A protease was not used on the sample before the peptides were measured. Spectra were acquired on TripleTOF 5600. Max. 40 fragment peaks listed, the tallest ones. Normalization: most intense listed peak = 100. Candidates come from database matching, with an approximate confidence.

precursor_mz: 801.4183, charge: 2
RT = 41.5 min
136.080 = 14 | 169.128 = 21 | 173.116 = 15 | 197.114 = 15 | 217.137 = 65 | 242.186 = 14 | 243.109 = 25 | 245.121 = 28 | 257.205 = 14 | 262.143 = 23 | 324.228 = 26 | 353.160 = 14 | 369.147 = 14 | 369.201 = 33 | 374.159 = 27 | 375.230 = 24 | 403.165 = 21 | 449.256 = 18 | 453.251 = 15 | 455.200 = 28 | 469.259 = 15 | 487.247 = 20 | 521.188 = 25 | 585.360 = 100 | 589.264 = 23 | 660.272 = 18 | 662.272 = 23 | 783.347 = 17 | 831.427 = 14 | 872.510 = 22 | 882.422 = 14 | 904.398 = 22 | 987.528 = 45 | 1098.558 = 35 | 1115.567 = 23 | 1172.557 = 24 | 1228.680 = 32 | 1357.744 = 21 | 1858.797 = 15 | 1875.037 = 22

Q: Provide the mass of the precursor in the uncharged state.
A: Multiplying (m/z − 1.00728) by 2 gives a neutral mass of 1600.822 Da.

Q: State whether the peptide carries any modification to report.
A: Negative.

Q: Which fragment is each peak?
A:
262.143,y2
375.230,y3
585.360,y5
872.510,y8
987.528,y9
1115.567,y10
1228.680,y11
1357.744,y12
487.247,b4
904.398,b8
245.121,y2-NH3
1098.558,y10-NH3
469.259,b4-H2O
217.137,a2
242.186,internal LK
324.228,internal LPL
403.165,internal DCAL

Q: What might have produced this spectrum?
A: LMELQDCALPLLKD - almost certain, 99%

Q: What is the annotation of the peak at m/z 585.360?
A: The ion at m/z 585.360 is y5, corresponding to the last 5 residues (PLLKD), charge 1+.

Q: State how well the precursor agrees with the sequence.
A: The calculated m/z is 801.4175, so the error is +1.0 ppm.

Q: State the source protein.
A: Malate dehydrogenase, cytoplasmic (MDH1, P40925), residues 54 to 67.